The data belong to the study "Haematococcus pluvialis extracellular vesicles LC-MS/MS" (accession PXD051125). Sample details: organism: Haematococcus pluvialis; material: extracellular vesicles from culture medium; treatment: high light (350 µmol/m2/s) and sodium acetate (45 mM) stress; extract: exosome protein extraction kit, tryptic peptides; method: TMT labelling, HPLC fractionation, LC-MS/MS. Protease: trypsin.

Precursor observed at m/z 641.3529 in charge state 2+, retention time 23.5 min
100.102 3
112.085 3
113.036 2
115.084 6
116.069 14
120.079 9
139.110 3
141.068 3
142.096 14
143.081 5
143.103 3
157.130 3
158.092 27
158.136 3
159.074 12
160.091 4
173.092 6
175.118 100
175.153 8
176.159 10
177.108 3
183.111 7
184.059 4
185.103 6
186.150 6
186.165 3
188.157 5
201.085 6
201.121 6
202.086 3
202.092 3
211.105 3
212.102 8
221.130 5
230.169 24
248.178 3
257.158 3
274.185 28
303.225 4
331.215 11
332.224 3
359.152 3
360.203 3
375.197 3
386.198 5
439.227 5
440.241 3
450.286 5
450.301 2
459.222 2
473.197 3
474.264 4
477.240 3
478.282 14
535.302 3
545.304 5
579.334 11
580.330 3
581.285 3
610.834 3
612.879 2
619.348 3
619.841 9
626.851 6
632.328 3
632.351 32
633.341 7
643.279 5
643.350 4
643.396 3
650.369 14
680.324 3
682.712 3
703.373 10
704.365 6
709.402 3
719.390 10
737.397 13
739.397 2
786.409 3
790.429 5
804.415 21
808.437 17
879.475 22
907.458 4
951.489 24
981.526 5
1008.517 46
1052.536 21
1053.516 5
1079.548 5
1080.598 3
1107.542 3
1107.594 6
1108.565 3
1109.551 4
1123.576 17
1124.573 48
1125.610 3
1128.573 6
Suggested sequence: [TMT6plex]-TFTASAAEVR
Posterior probability: 0.99
PTMs: a TMT 6/10/11-plex tag on the N-terminus | Molecular formula: C53[13C]4H93N14[15N]O18 | Theoretical neutral mass: 1280.6928 Da | Error: -1.2 ppm | Intensity explained: 60% | Protein match: FAD-binding PCMH-type domain-containing protein (HaLaN_18248, A0A699ZGF7) | Location: 200-209
Annotation:
175.118 y1
1008.517 b8
632.351 parent-18(2+)
274.185 y2
158.092 y1-17
230.169 tag ion
951.489 y9
879.475 b7
804.415 y8
808.437 b6
478.282 b2
650.369 b4
737.397 b5
159.074 int AS
579.334 b3
331.215 b1
703.373 y7
719.390 b5-18
120.079 Imm-F
1107.594 b9
173.092 int TA
115.084 int AA-28
201.085 int AE
386.198 y3-17
143.081 int AA
450.286 a2
545.304 y5
790.429 b6-18
303.225 a1
474.264 y4
112.085 Imm-R-17
786.409 y8-18
359.152 int SAAE
632.328 y6
257.158 y2-17
709.402 a5